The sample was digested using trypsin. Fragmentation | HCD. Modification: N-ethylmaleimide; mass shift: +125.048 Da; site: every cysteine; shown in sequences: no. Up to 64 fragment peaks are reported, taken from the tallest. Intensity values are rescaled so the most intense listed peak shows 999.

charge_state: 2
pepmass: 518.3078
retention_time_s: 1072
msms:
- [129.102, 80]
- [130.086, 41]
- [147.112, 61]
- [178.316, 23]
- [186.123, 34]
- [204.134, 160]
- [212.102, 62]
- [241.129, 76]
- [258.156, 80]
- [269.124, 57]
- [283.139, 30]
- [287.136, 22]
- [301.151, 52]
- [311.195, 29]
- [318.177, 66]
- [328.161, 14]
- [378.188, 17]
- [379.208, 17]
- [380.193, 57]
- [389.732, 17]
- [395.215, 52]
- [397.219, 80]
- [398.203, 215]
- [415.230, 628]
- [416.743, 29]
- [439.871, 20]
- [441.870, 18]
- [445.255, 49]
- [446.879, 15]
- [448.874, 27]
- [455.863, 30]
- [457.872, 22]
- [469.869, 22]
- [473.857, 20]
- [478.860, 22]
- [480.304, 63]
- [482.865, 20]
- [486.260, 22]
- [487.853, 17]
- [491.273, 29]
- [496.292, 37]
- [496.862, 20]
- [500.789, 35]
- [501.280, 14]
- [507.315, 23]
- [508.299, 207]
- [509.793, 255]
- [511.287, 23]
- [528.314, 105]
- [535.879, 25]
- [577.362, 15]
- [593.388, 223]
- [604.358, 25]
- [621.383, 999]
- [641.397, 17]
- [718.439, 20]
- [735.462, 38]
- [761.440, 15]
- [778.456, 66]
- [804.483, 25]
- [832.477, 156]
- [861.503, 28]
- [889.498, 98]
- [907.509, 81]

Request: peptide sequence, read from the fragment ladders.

The precursor at m/z 518.3078, charge 2+, has a neutral mass of 1034.601 Da.

Beginning at water plus a proton (19.018), read the y ions from the C-terminus:
y1 147.112: +128.094 = K
y2 204.134: +57.022 = G
y3 318.177: +114.043 = N
y4 415.230: +97.053 = P
y5 528.314: +113.084 = L/I
y6 641.397: +113.083 = L/I
y7 778.456: +137.059 = H
From the final y ion to the full peptide (MH+): 257.15 = a gap that fits E + K, or R + T (order open)

With a proton (1.007) as the starting point, the b ladder from the N-terminus reads:
b2 258.156: +257.149 = a gap that fits E + K, or R + T (order open)
b3 395.215: +137.059 = H
b4 508.299: +113.084 = L/I
b5 621.383: +113.084 = L/I
b6 718.439: +97.056 = P
b7 832.477: +114.038 = N
b8 889.498: +57.021 = G
The whole peptide (MH+ - H2O) lies 128.10 above the last b ion, matching K

From these steps alone: (257.149 Da)HLLPNGK. Read L as L or I.

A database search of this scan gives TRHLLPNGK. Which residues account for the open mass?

257.149 = TR (calculated 257.149)
The whole peptide comes to 1034.599 Da, against 1034.601 measured.

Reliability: 0.99
Annotation: 147.112 y1 | 204.134 y2 | 318.177 y3 | 415.230 y4 | 528.314 y5 | 641.397 y6 | 778.456 y7 | 389.732 y7^2 | 258.156 b2 | 395.215 b3 | 508.299 b4 | 621.383 b5 | 311.195 b5^2 | 718.439 b6 | 832.477 b7 | 416.743 b7^2 | 889.498 b8 | 445.255 b8^2 | 129.102 y1-H2O | 130.086 y1-NH3 | 186.123 y2-H2O | 301.151 y3-NH3 | 397.219 y4-H2O | 398.203 y4-NH3 | 511.287 y5-NH3 | 241.129 b2-NH3 | 378.188 b3-NH3 | 491.273 b4-NH3 | 604.358 b5-NH3 | 480.304 a4 | 593.388 a5 | 804.483 a7 | 861.503 a8 | 509.793 precursor-NH3^2 | 212.102 int. PN | 269.124 int. PNG